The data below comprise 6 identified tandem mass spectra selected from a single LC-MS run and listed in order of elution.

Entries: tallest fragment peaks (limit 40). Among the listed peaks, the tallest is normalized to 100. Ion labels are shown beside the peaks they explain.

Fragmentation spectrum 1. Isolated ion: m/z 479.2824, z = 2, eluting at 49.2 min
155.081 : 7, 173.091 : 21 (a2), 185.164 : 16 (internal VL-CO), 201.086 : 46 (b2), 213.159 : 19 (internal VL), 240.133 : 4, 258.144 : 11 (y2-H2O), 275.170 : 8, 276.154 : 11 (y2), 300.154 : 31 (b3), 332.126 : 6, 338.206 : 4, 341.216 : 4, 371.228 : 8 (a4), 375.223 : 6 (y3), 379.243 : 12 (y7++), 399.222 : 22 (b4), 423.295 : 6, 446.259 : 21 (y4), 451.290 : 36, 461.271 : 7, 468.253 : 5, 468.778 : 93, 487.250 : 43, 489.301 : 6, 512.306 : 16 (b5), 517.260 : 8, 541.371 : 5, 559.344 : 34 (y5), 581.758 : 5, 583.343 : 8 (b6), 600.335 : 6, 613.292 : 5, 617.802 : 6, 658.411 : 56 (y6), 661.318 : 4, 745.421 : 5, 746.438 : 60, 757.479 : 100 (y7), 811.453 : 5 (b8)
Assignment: AEVVLAVEK
ID confidence: near certain
Other contenders: n/a
Calculated monoisotopic mass: 956.5542 Da | Intensity explained: 57%

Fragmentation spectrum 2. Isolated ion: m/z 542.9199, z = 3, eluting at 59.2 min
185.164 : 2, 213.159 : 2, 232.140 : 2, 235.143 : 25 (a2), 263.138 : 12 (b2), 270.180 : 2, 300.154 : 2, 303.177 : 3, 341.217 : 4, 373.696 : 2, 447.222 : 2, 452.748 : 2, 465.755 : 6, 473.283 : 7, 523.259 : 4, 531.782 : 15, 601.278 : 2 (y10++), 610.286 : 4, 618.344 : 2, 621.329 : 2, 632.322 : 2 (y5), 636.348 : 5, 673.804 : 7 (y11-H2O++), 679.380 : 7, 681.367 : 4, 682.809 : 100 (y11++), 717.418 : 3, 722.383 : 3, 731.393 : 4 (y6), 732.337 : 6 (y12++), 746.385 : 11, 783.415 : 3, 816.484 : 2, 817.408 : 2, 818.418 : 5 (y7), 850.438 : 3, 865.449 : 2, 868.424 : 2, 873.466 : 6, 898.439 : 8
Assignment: YVYDHMSVENLEK
ID confidence: near certain
Other contenders: n/a
Calculated monoisotopic mass: 1625.7396 Da | Intensity explained: 57%

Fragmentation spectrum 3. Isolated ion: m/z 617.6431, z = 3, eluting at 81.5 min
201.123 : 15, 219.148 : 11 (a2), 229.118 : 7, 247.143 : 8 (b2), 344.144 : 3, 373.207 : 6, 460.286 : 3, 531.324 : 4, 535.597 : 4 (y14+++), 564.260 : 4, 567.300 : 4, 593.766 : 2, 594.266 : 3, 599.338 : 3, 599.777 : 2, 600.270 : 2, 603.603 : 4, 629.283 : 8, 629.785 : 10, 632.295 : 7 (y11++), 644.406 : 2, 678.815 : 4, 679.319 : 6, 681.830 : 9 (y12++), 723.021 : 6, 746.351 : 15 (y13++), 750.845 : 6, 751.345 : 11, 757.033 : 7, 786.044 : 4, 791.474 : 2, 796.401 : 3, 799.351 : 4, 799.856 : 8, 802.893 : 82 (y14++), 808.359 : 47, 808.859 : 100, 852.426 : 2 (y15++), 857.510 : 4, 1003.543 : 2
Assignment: FVLEVAEEIAKEQDCK
ID confidence: very likely
Other contenders: n/a
Calculated monoisotopic mass: 1849.9132 Da | Intensity explained: 32%

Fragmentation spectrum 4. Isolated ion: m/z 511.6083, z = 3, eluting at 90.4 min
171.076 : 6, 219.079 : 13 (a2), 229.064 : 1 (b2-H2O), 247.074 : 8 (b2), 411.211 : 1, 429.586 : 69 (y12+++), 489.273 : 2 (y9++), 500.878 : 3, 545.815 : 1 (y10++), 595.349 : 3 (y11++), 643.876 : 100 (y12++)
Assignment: DMPVLANIAKDFAK
ID confidence: very likely
Other contenders: n/a
Calculated monoisotopic mass: 1531.8069 Da | Intensity explained: 95%

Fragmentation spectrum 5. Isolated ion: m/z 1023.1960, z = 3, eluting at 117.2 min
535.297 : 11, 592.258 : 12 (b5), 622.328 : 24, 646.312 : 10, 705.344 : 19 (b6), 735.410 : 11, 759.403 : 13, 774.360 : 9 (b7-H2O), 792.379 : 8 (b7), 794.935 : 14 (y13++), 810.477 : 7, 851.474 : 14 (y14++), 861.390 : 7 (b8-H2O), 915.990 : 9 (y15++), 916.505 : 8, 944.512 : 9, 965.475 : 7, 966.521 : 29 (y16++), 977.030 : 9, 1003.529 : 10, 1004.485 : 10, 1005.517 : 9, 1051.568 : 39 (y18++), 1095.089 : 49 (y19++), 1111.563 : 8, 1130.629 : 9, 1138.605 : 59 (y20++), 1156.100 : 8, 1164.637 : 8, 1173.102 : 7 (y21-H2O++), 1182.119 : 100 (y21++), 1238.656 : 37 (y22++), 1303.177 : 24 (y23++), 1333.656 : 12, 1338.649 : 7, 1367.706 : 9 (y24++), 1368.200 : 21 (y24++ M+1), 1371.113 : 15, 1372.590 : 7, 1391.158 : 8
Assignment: IGYEELSSSAVTELPYILENIVKENEK
ID confidence: very likely
Other contenders: n/a
Calculated monoisotopic mass: 3066.5649 Da | Intensity explained: 68%

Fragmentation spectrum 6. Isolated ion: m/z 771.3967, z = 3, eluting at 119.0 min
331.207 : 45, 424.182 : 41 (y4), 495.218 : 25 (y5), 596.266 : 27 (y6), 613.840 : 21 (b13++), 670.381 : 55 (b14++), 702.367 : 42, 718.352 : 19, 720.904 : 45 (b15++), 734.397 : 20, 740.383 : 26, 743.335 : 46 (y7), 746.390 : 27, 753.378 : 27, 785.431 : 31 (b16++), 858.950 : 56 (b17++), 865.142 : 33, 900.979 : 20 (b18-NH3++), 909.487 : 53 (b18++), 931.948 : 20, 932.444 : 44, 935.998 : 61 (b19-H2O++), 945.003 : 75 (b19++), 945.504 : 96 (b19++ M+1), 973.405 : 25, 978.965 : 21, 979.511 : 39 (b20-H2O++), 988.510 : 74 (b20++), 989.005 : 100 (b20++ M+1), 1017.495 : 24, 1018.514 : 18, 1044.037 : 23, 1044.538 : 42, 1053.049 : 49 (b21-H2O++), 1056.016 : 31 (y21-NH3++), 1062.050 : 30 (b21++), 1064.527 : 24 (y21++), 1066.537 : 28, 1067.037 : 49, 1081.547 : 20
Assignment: ALSDATVANLKAALTEFTASFNG
ID confidence: very likely
Other contenders: n/a
Calculated monoisotopic mass: 2311.1696 Da | Intensity explained: 64%

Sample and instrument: Digestion enzyme: trypsin. Spectra were acquired by CID fragmentation; the instrument was LTQ Orbitrap Velos.